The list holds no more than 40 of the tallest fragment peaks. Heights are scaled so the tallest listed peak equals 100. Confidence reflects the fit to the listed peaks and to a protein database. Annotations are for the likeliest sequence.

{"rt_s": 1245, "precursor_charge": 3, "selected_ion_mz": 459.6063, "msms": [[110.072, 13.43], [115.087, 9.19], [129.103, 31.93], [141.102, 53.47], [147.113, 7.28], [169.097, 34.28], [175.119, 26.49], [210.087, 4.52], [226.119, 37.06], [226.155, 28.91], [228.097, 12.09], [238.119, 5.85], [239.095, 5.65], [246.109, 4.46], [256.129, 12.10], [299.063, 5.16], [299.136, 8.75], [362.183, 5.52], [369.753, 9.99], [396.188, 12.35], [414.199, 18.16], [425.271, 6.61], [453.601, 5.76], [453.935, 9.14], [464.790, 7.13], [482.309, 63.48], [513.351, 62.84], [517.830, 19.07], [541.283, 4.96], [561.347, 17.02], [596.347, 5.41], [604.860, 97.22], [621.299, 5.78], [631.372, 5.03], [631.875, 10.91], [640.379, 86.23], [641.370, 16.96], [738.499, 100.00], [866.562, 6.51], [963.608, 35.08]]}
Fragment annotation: 175.119 [y1 +R] | 513.351 [y4 +PLK] | 738.499 [y6 +PK] | 369.753 [y6++] | 866.562 [y7 +Q] | 963.608 [y8 +P] | 482.309 [y8++] | 517.830 [y9++ +A] | 561.347 [y10++ +S] | 604.860 [y11++ +S] | 640.379 [y12++ +A] | 169.097 [b2 +PA] | 256.129 [b3 +S] | 414.199 [b5 +SA] | 425.271 [y7-NH3++] | 596.347 [y11-NH3++] | 631.372 [y12-H2O++] | 238.119 [b3-H2O] | 396.188 [b5-H2O] | 621.299 [b7-H2O] | 141.102 [a2] | 453.601 [prec-H2O+++] | 453.935 [prec-NH3+++] | 226.119 [int PQ] | 226.155 [int PK] | 228.097 [int ASS-H2O] | 246.109 [int ASS]
Candidates:
1) PASSAPQPKPLKR, 0.99
Mods: none | Theoretical neutral mass: 1375.7936 Da | Precursor mass error: +2.5 ppm | Explained intensity: 86% | Source protein: Leucine-rich repeat-containing protein 41 (LRRC41, Q15345) | Position in protein: 378-390 | Species: Homo sapiens | Residues whose order the peaks leave open: P8-K9, P10-K12

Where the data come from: The sample analysed here came from Homo sapiens. Fragmentation by HCD.